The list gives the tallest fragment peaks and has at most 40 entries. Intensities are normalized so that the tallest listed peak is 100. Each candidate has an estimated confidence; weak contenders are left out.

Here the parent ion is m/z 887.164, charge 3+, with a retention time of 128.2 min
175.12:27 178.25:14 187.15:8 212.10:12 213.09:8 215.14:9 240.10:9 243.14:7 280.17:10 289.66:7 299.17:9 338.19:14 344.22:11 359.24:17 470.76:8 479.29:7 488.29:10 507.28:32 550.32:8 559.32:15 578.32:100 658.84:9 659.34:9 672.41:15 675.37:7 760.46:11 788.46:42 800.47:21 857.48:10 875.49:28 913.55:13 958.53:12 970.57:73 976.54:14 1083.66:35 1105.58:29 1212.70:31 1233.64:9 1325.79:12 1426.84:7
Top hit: (tmt)-NYAPLSTEQTLELGIQIAEAIR (confidence 0.99)
Molecular formula: C115[13C]4H196N29[15N]O38
Monoisotopic mass: 2658.4431 Da
Backbone bonds with an ion: 20 of 21
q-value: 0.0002
Source protein: non-specific serine/threonine protein kinase (Dhaf_3844, B8FS72)
Position in protein: 100-121
Residues the ladder does not order: A20-I21
Peak identities: 578.32 = b3, 970.57 = y9, 788.46 = b5, 1083.66 = y10, 507.28 = b2, 1212.70 = y11, 1105.58 = b8, 875.49 = b6, 175.12 = y1, 800.47 = y7, 359.24 = y3, 672.41 = y6, 559.32 = y5, 976.54 = b7, 913.55 = y8, 1325.79 = y12, 958.53 = b7-18, 344.22 = b1, 760.46 = a5, 857.48 = b6-18, 280.17 = y5^2, 488.29 = y4, 215.14 = int TL, 299.17 = int GIQ, 1233.64 = b9, 187.15 = int TL-28, 550.32 = a3, 1426.84 = y13, 243.14 = int LE, 479.29 = a2, 675.37 = b4

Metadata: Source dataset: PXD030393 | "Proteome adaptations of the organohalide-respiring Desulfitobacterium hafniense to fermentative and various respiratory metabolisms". The sample derives from Desulfitobacterium hafniense DCB-2. The sample was digested using trypsin. Which instrument and fragmentation? Orbitrap Fusion Lumos and HCD.